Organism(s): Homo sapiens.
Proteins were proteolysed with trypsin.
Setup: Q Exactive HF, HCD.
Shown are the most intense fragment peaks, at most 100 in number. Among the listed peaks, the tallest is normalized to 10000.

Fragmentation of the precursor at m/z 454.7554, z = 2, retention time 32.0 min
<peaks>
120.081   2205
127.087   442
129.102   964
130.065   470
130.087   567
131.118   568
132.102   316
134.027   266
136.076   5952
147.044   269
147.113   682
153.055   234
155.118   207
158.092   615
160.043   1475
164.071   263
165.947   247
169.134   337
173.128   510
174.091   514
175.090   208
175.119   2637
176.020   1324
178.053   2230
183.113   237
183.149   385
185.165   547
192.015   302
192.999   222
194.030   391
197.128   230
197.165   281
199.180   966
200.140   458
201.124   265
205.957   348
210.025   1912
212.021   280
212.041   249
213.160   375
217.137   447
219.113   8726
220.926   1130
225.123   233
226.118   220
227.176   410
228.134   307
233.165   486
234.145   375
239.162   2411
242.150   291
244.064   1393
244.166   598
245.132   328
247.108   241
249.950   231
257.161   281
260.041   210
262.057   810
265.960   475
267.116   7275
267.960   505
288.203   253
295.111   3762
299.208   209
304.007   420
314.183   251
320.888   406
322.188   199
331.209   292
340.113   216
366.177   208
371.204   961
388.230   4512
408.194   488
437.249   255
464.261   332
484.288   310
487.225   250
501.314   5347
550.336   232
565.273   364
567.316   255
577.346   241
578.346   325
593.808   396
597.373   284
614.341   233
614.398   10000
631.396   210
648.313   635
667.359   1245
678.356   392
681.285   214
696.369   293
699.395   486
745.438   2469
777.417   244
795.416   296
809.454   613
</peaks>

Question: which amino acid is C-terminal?
Arginine [R].

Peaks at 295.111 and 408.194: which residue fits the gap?
The spacing comes out at 113.083. That corresponds to leucine or isoleucine (L/I), residue mass 113.084.

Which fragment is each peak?
175.119 y_1 +R
331.209 y_3 +GV
388.230 y_4 +G
501.314 y_5 +L
614.398 y_6 +L
745.438 y_7 +M
295.111 b_2 +YM
408.194 b_3 +L
158.092 y_1-NH3
257.161 y_2-NH3
314.183 y_3-NH3
371.204 y_4-NH3
484.288 y_5-NH3
597.373 y_6-NH3
267.116 a_2
199.180 int LL-CO
217.137 int ML-CO
227.176 int LL
228.134 int LGG
245.132 int ML
136.076 immonium Y

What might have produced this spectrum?
YMLLGGVR
Chance of being right: 0.99
Alternatives: none close

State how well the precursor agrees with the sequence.
A theoretical m/z of 454.7548 puts the error at +1.4 ppm.

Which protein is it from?
Developmental pluripotency-associated protein 3 (DPPA3, Q6W0C5), residues 101 to 108.

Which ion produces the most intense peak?
That peak, m/z 614.398, is y_6: the last 6 residues (LLGGVR), charge 1+.

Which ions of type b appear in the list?
b2 and b3.